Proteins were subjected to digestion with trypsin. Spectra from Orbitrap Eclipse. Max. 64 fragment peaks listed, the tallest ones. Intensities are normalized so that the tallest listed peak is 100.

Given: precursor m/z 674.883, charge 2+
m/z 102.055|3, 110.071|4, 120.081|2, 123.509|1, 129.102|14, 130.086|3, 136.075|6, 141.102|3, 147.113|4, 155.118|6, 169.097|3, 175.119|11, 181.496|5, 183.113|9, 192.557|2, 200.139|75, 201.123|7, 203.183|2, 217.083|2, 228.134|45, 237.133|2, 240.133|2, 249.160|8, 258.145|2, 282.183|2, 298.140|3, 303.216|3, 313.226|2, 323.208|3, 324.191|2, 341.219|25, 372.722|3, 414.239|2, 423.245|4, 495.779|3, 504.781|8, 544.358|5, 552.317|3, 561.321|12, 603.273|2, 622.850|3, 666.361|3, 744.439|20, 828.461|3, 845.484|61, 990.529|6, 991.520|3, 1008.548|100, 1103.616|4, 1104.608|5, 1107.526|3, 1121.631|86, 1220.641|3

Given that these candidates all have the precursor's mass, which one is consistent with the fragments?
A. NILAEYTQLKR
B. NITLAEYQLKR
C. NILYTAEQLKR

Candidate C, NILYTAEQLKR. Matched fragment ions of the b and y series: 10 for A, 6 for B and 13 for C.

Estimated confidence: 99%
Ions assigned: 175.119 -> y1 | 303.216 -> y2 | 544.358 -> y4 | 744.439 -> y6 | 372.722 -> y6^2+ | 845.484 -> y7 | 423.245 -> y7^2+ | 1008.548 -> y8 | 504.781 -> y8^2+ | 1121.631 -> y9 | 561.321 -> y9^2+ | 228.134 -> b2 | 341.219 -> b3 | 828.461 -> y7-17 | 414.239 -> y7-18^2+ | 990.529 -> y8-18 | 991.520 -> y8-17 | 1103.616 -> y9-18 | 1104.608 -> y9-17 | 552.317 -> y9-18^2+ | 323.208 -> b3-18 | 324.191 -> b3-17 | 200.139 -> a2 | 313.226 -> a3 | 102.055 -> imm(E) | 136.075 -> imm(Y)